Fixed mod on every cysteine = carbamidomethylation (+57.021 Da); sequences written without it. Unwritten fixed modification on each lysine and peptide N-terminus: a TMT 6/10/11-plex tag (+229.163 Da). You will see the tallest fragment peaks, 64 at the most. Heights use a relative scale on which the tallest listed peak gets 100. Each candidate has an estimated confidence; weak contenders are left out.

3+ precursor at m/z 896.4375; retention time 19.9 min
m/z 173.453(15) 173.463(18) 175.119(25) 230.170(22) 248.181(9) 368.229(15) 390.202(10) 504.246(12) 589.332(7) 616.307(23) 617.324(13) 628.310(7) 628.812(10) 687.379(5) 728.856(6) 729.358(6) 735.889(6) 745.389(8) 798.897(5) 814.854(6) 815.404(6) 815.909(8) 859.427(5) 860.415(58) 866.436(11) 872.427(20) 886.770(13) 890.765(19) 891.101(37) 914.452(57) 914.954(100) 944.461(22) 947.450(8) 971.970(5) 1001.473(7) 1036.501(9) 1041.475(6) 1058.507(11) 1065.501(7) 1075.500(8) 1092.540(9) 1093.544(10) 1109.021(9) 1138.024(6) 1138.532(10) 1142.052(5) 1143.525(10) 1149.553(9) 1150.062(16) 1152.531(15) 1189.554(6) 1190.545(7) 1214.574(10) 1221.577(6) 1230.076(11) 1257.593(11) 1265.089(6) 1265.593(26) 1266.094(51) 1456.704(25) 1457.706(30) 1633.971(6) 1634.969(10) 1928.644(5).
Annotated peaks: 175.12 (y1 +R), 687.38 (y6), 944.46 (y8 +PC), 1058.51 (y9 +N), 1189.55 (y10 +M), 1456.70 (y13 +PGL), 728.86 (y13(2+)), 914.45 (y16(2+) +SQR), 971.97 (y17(2+) +D), 1092.54 (y19(2+) +LQ), 1149.55 (y20(2+) +N), 390.20 (b1 +C), 504.25 (b2 +N), 617.32 (b3 +L), 745.39 (b4 +Q), 860.42 (b5 +D), 947.45 (b6 +S), 1075.50 (b7 +Q), 616.31 (b8(2+) +R), 815.40 (b12(2+)), 872.43 (b13(2+) +N), 368.23 (y3-17), 1041.48 (y9-17), 1214.57 (b8-17), 1143.53 (b18-17(2+)), 589.33 (a3), 890.77 (prec-17(3+)), 230.17 (cleaved tag), 729.36 (y13(2+)+i), 815.91 (b12(2+)+i), 891.10 (prec-17(3+)+i), 914.95 (y16(2+)+i), 1150.06 (y20(2+)+i), 1457.71 (y13+i)
Best hit: CNLQDSQRPGLMNPCQSSPIR
Assignment confidence: 99%
Modifications: only the fixed ones; Theoretical neutral mass: 2686.2941 Da; Mass error: -1.3 ppm; Matched intensity: 66%; Bonds covered: 13 of 20; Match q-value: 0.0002; Species: Homo sapiens; Residues the ladder does not order: P9-L11, P14-C15, Q16-I20

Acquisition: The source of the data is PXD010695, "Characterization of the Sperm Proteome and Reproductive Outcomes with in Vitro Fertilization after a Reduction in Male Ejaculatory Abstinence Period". The analysed material came from Homo sapiens. Sample details: material: sperm from semen; clinical group: normal. Protease used: trypsin. Instrument: Orbitrap Fusion, HCD.